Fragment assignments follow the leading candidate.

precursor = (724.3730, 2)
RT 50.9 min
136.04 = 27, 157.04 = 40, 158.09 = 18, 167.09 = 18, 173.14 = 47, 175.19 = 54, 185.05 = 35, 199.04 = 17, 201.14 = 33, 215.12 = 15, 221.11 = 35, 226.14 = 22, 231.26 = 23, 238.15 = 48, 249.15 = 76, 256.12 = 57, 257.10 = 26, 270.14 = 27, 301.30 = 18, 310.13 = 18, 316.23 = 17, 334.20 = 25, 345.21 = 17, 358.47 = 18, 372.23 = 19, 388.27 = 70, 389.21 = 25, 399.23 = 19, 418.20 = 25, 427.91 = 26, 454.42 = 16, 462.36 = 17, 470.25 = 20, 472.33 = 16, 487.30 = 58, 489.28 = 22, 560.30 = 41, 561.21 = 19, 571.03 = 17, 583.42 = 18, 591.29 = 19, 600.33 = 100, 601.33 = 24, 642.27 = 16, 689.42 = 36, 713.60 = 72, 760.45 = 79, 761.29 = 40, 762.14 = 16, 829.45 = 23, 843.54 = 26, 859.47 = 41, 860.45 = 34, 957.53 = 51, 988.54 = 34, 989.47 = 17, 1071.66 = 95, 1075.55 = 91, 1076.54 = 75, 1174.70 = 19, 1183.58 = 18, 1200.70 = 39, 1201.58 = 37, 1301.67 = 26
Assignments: 173.14: b2 | 175.19: y1 | 256.12: b3-H2O | 345.21: a4 or y7++ | 418.20: y4 | 472.33: y5-NH3 | 489.28: y5 | 560.30: y6 | 561.21: y6 iso1 | 689.42: y7 | 760.45: y8 | 761.29: y8 iso1 | 859.47: y9 | 988.54: y10 | 989.47: y10 iso1 | 1075.55: y11 | 1076.54: y11 iso1 | 1174.70: y12
Interpretation: ATTVSEVAEAAGVSR - 99%
Modifications: none; Theoretical neutral mass: 1446.7314 Da; Intensity explained: 33%; Source protein: Transcriptional regulator (MSMEG_4953, A0R217); Location: 29-43; Precursor neutral mass: 1446.731 Da

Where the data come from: Sample: Mycolicibacterium smegmatis. The sample: material: whole cells; medium: Middlebrook 7H9; time: mid-exponential phase (OD600 0.8); genotype: nagA deletion mutant. The peptides come from proteins digested with trypsin. The peptides were measured on Orbitrap Fusion. Low-resolution MS/MS; allow 0.5 m/z on fragment masses.